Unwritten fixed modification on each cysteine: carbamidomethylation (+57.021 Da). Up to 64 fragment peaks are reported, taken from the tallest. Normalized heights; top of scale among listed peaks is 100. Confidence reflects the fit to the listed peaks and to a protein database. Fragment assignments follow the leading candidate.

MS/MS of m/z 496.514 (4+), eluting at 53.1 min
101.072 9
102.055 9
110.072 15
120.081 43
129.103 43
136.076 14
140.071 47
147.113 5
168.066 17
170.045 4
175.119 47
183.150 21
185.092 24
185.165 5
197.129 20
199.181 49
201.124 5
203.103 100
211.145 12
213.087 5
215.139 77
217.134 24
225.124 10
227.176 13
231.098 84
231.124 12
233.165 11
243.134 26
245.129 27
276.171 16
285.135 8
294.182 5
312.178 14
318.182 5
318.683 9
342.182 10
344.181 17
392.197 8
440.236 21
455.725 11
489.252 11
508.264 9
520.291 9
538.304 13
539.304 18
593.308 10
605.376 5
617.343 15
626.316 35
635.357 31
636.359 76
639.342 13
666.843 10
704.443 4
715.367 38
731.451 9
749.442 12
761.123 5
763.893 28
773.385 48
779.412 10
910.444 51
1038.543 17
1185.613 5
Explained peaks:
m/z 101.072: Q immonium
m/z 102.055: E immonium
m/z 110.072: H immonium
m/z 120.081: F immonium
m/z 175.119: y1
m/z 183.150: internal LP-CO
m/z 199.181: internal IL-CO
m/z 203.103: a2
m/z 211.145: internal LP
m/z 213.087: b2-H2O
m/z 215.139: internal EI-CO
m/z 217.134: internal PF-CO
m/z 225.124: internal EI-H2O
m/z 227.176: internal IL
m/z 231.098: b2
m/z 243.134: internal EI
m/z 245.129: internal PF
m/z 276.171: internal FK
m/z 285.135: internal HF
m/z 312.178: y2
m/z 342.182: internal PPF
m/z 344.181: b3
m/z 392.197: internal PFF
m/z 440.236: y3
m/z 455.725: y6^2+
m/z 489.252: internal PPFF
m/z 520.291: internal PFFK
m/z 593.308: y8^2+
m/z 617.343: internal PPFFK
m/z 626.316: y4
m/z 666.843: y9^2+
m/z 715.367: y10^2+
m/z 763.893: y11^2+
m/z 773.385: y5
m/z 910.444: y6
m/z 1038.543: y7
m/z 1185.613: y8
Leading candidate: TEILPPFFKHFWQHR [very high]
Modifications: none; Matched intensity: 69%; Bonds covered: 13 of 14

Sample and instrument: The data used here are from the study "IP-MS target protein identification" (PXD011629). Proteins were cut into peptides with trypsin. Fragmented using HCD.